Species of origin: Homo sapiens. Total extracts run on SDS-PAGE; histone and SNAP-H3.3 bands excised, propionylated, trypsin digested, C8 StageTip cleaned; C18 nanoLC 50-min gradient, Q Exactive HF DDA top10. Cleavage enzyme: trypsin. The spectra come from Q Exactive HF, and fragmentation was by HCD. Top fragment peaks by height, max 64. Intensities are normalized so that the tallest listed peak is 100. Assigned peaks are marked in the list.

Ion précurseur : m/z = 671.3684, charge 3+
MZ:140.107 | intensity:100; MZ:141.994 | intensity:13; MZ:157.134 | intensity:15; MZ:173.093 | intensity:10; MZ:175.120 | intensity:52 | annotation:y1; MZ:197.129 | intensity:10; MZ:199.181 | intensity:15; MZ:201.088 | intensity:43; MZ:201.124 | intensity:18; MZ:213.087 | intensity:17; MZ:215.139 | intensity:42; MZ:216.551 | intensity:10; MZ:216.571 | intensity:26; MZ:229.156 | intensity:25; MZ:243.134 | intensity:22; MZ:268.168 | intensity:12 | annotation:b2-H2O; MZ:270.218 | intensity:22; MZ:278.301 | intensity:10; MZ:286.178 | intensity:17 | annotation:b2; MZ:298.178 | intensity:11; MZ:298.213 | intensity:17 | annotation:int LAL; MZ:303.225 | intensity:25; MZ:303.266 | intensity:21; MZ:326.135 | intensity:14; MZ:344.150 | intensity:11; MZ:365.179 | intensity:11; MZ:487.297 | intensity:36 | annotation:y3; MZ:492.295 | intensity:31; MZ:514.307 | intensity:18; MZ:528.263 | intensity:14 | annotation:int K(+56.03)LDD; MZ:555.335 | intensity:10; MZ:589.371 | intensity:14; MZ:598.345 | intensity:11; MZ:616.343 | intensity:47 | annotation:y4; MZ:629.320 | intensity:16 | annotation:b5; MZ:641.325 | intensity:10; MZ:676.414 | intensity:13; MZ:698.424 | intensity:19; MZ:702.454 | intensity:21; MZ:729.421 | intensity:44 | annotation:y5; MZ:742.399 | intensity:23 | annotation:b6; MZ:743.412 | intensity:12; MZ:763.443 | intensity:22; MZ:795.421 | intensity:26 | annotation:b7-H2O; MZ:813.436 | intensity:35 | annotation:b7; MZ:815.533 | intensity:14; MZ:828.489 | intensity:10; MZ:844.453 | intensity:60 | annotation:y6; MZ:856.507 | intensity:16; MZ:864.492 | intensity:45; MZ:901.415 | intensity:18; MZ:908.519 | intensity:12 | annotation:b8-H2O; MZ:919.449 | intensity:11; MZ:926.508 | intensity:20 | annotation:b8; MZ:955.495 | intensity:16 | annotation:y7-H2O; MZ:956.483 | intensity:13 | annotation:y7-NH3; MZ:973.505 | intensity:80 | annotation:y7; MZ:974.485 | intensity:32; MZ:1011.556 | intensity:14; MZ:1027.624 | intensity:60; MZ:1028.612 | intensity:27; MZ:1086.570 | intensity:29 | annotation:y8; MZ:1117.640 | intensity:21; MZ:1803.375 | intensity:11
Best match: TK(+56.03)LDDLALLEDLEK(+56.03)QR - probable, 90%
Chemical formula: C88H150N22O31; Calculated monoisotopic mass: 2011.0837 Da; Matched intensity: 37%; From protein: Serine/threonine-protein kinase PRP4 homolog (PRP4K, Q13523); Taxon: Homo sapiens; Measured neutral mass: 2011.083 Da